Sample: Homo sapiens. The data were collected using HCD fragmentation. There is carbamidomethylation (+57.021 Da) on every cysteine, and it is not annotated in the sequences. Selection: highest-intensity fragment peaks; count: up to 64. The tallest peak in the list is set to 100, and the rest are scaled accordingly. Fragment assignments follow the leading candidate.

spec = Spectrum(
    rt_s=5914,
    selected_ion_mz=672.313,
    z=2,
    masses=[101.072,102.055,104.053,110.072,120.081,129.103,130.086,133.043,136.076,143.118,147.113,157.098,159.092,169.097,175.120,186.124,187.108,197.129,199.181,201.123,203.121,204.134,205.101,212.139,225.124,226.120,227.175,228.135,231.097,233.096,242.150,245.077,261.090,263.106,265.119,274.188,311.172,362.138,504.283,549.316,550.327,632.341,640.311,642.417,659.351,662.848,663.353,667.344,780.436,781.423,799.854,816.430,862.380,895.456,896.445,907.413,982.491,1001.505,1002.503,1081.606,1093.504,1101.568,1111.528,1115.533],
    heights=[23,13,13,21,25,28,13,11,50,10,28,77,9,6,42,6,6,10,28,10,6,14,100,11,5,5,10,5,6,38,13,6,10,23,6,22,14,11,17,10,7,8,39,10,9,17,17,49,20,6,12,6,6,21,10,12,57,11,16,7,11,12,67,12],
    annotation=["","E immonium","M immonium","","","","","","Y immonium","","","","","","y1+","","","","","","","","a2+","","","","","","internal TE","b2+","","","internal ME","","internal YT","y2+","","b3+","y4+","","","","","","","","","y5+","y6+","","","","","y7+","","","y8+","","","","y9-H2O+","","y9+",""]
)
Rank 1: TMESDIYTEVR (prob. 0.99)
Formula: C56H90N14O22S; Backbone bonds with an ion: 8 of 10; Residues the ladder does not order: T1-M2, T8-E9